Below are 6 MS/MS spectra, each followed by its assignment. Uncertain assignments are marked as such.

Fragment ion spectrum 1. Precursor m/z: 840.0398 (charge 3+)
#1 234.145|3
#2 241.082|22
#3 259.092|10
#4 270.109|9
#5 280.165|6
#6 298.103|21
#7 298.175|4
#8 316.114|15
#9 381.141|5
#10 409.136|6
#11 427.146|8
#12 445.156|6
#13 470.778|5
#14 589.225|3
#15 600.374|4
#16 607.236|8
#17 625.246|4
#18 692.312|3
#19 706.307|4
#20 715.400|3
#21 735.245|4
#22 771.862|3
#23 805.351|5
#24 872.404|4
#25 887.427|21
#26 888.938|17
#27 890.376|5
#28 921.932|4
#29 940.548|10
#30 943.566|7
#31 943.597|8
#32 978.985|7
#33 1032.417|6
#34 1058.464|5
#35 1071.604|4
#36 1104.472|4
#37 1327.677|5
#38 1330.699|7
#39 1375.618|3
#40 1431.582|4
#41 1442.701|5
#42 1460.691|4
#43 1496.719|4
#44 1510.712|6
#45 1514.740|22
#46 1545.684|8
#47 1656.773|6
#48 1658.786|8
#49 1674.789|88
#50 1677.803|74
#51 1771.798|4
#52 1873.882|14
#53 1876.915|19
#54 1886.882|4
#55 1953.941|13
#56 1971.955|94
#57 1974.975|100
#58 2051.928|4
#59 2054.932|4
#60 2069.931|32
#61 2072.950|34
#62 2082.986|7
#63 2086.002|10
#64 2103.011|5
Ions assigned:
600.374 y5
715.400 y6 +D
316.114 b3 +EGE
445.156 b4 +E
298.103 b3-H2O
427.146 b4-H2O
625.246 b6-H2O
Candidate peptides:
- EGEEPTVY[Phospho]SDEEEPK[Label:2H(4)]DESAR[Label:13C(6)]K[Label:2H(4)] [40%]
- EGEEPTVYS[Phospho]DEEEPK[Label:2H(4)]DESAR[Label:13C(6)]K[Label:2H(4)] [10%]
- EGEEPT[Phospho]VYSDEEEPK[Label:2H(4)]DESAR[Label:13C(6)]K[Label:2H(4)] [10%]

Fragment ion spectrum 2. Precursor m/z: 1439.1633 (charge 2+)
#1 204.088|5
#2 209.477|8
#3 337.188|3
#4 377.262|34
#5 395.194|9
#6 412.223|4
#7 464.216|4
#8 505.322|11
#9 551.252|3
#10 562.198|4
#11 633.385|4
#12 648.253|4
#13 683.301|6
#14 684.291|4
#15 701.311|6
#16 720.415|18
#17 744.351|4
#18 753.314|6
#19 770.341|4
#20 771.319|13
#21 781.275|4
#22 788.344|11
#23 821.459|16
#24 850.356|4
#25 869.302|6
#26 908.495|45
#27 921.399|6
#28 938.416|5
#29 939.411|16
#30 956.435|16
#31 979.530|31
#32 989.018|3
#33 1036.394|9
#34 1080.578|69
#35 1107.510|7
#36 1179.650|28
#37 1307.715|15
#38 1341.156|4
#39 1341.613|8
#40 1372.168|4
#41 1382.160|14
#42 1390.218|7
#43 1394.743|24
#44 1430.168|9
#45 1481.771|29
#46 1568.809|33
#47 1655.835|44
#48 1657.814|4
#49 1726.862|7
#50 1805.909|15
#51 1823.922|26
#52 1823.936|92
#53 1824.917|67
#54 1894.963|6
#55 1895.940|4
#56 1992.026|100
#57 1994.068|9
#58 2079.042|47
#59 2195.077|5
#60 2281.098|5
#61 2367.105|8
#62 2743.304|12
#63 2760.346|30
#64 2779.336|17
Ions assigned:
377.262 y3 +PVR[Label:13C(6)]
505.322 y4 +Q
633.385 y5 +Q
720.415 y6 +S
821.459 y7 +T
908.495 y8 +S
979.530 y9 +A
1080.578 y10 +T
1179.650 y11 +V
1307.715 y12 +Q
1394.743 y13 +S
1481.771 y14 +S
1568.809 y15 +S
1655.835 y16 +S
1726.862 y17 +A
1823.922 y18 +P
1894.963 y19 +A
1992.026 y20 +P
2079.042 y21 +S
2281.098 y23 +SD
1805.909 y18-H2O
412.223 b4-H2O
701.311 b7-H3PO4
781.275 b7-H2O
788.344 b8-H3PO4
869.302 b8-NH3
956.435 b10-H3PO4
1036.394 b10-H2O
1430.168 precursor-H2O++
337.188 int. PAPA
Candidate peptides:
- QLSTS[Phospho]SDSPAPASSSSQVTASTSQQPVR[Label:13C(6)] [40%]
- QLS[Phospho]TSSDSPAPASSSSQVTASTSQQPVR[Label:13C(6)] [30%]
- QLST[Phospho]SSDSPAPASSSSQVTASTSQQPVR[Label:13C(6)] [25%]
Species: Homo sapiens

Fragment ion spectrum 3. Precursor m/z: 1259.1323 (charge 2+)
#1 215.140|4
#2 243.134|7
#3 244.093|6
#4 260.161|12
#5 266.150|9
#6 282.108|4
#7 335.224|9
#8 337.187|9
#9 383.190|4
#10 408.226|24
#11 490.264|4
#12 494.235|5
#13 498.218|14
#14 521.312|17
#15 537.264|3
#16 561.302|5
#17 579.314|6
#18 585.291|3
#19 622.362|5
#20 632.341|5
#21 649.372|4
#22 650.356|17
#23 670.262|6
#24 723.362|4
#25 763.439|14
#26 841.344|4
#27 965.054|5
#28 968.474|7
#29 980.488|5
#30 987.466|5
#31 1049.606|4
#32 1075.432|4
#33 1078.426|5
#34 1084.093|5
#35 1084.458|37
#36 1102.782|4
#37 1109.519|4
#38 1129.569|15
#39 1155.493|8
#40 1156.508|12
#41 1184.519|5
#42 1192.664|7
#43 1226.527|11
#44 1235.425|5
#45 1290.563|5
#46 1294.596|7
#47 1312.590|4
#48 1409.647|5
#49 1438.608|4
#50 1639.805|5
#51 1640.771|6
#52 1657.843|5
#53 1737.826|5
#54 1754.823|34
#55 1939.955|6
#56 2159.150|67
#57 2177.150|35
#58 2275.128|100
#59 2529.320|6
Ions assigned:
335.224 y3 +PSK[Label:2H(4)]
1084.458 y10
1155.493 y11 +A
1226.527 y12 +A
1754.823 y18
2275.128 y24
243.134 b2 +EL
579.314 b6
650.356 b7 +A
763.439 b8 +I
1192.664 b13
1737.826 y18-NH3
2177.150 y24-H3PO4
1129.569 y24-NH3++
490.264 b5-H2O
561.302 b6-H2O
632.341 b7-H2O
215.140 a2
266.150 int. PPA
337.187 int. PPAA
408.226 int. PPAAA
521.312 int. PPAAAI
Candidate peptides:
- ELPPAAAIGATSLVAAPHSSSSS[Phospho]PSK[Label:2H(4)] [35%]
- ELPPAAAIGATSLVAAPHSSSS[Phospho]SPSK[Label:2H(4)] [15%]
- ELPPAAAIGATSLVAAPHSSS[Phospho]SSPSK[Label:2H(4)] [15%]
- ELPPAAAIGATSLVAAPHS[Phospho]SSSSPSK[Label:2H(4)] [15%]

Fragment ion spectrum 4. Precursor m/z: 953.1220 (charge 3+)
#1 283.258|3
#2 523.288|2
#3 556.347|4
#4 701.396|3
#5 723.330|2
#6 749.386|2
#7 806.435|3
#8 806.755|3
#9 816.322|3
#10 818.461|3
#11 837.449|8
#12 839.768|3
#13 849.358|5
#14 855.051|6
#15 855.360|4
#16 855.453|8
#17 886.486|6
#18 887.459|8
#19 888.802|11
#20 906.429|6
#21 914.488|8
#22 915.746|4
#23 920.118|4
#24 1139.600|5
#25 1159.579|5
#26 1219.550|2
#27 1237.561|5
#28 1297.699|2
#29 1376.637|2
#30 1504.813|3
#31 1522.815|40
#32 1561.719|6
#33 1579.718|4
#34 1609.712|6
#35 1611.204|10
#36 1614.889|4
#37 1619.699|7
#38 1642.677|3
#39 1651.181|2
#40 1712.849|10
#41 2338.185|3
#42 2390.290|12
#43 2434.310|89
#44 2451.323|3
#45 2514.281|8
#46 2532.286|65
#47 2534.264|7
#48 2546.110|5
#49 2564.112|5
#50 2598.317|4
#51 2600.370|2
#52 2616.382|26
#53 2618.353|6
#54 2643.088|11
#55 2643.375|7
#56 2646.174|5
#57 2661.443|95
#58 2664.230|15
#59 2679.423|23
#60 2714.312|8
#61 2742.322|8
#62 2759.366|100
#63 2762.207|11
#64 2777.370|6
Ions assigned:
1297.699 y11
1522.815 y13 +PQ
2338.185 y20
2532.286 y22 +PP
1504.813 y13-H2O
2434.310 y22-H3PO4
2514.281 y22-H2O
849.358 b8-H2O
1237.561 b12-H3PO4
Candidate peptides:
- S[Phospho]GTPPR[Label:13C(6)]QGSITS[Phospho]PQANEQSVTPQR[Label:13C(6)]R[Label:13C(6)] [25%]
- SGT[Phospho]PPR[Label:13C(6)]QGSITS[Phospho]PQANEQSVTPQR[Label:13C(6)]R[Label:13C(6)] [15%]

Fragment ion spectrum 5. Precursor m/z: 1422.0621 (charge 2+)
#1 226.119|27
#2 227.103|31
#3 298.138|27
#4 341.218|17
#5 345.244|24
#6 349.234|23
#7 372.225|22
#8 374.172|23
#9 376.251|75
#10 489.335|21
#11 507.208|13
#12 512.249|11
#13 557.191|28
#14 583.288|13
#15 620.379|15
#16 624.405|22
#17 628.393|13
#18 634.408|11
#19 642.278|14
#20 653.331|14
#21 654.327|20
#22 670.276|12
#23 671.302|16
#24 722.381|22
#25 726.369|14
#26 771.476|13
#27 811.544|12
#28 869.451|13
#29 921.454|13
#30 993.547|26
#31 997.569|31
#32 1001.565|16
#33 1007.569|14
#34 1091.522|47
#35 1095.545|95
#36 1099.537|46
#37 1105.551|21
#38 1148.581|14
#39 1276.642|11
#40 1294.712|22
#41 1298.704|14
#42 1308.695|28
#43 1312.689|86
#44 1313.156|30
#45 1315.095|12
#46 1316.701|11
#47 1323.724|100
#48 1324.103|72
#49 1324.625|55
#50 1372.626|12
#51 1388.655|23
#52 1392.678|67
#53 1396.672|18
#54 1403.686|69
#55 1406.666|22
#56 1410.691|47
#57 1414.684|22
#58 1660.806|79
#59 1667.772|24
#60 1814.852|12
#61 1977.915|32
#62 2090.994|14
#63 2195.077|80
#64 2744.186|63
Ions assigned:
811.544 y7
557.191 b4
670.276 b5 +I
642.278 a5
Candidate peptides:
- YYDDIYFDS[Phospho]DS[Phospho]EDEDR[Label:13C(6)]AVQVTK[Label:2H(4)] [25%]
- YYDDIY[Phospho]FDS[Phospho]DSEDEDR[Label:13C(6)]AVQVTK[Label:2H(4)] [5%]

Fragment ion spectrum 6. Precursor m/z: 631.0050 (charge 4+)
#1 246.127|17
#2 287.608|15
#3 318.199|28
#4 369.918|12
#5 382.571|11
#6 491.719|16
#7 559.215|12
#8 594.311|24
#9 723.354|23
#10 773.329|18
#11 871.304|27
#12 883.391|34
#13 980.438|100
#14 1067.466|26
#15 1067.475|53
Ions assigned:
318.199 y2 +HR[Label:13C(6)]
594.311 y4 +FE
723.354 y5 +E
883.391 y6 +C[Carbamidomethyl]
980.438 y7 +P
1067.466 y8 +S
871.304 b8-H3PO4
Candidate peptides:
- S[Phospho]AS[Phospho]PHDVDLC[Carbamidomethyl]LVSPC[Carbamidomethyl]EFEHR[Label:13C(6)] [90%]
Elemental formula: C93[13C]6H153N29O40P2S2; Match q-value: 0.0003; Species: Homo sapiens

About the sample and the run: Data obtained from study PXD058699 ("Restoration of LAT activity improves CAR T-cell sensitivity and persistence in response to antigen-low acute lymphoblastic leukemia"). This sample is of Homo sapiens origin. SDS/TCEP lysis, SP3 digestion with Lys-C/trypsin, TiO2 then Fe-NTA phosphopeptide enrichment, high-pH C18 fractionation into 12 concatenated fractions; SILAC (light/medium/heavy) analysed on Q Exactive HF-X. The digestion used trypsin. Note that the instrument was Q Exactive HF-X. Note that fragments of known charge are reported as if singly charged.